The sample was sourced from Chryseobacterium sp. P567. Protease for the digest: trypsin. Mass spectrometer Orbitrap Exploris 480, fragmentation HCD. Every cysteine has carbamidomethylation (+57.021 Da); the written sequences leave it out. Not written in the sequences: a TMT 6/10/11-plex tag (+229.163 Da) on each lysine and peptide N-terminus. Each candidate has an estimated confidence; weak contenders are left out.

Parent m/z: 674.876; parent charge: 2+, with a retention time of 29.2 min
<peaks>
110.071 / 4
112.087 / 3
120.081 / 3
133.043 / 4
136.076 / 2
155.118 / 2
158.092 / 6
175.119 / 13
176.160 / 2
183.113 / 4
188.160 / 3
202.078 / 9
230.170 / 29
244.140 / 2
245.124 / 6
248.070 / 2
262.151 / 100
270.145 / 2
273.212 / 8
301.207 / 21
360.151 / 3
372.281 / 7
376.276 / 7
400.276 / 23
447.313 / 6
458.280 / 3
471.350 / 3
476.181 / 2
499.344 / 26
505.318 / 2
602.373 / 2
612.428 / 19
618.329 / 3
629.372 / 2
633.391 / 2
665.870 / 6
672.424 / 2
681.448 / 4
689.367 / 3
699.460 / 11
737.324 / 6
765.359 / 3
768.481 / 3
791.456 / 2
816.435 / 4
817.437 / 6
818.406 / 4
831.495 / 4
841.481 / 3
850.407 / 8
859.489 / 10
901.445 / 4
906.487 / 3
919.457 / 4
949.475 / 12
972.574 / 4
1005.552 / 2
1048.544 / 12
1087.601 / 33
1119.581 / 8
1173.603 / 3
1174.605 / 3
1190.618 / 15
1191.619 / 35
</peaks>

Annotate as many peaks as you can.
immonium R-17 (112.087), immonium C(cam) (133.043), y1-17 (158.092), y1 (175.119), cleaved tag (230.170), y2-18 (244.140), y2-17 (245.124), internal SC (248.070), y2 (262.151), a1 (273.212), b1 (301.207), y3-17 (360.151), a2 (372.281), b2 (400.276), a3 (471.350), internal SCID (476.181), b3 (499.344), b4 (612.428), prec-18(2+) (665.870), b5-18 (681.448), b5 (699.460), y6 (737.324), a6 (831.495), b6-18 (841.481), y7 (850.407), b6 (859.489), y8 (949.475), b7 (972.574), y9 (1048.544), b8 (1087.601)

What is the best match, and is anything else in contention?
AVVLSCIDSR
Est. probability: 99%

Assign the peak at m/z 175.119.
The ion y1 accounts for m/z 175.119: the last residue (R), charge 1+.

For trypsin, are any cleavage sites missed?
Zero missed sites.